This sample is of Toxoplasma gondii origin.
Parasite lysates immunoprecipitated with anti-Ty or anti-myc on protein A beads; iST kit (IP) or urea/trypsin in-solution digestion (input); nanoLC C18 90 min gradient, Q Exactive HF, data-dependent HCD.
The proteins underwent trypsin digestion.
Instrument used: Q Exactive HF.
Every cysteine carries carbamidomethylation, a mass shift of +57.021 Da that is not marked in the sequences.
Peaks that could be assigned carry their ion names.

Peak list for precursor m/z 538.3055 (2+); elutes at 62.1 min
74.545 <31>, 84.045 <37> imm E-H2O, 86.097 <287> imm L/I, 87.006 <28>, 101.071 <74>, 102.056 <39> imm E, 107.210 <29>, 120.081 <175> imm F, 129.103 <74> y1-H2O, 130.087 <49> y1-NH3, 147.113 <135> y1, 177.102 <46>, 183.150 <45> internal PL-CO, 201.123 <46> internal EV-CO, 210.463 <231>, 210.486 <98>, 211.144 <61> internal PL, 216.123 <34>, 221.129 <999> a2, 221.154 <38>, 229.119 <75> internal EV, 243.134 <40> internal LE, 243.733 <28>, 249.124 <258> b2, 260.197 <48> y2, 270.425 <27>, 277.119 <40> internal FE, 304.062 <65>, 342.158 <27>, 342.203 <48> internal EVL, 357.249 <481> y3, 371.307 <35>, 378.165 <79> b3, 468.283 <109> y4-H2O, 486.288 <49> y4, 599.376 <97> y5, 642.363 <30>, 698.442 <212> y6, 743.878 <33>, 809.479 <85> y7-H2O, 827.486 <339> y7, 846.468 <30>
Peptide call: TFEVLEPLK
Confidence: firm, 99%
Elemental formula: C51H82N10O15 | Calculated monoisotopic mass: 1074.5961 Da | Share of listed intensity explained: 82% | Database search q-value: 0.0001 | Protein match: Lanp, putative (TGME49_271810, A0A125YXQ4) | Residues: 129-137 | Species: Toxoplasma gondii | Observed mass: 1074.596 Da | Residues whose order the peaks leave open: T1-F2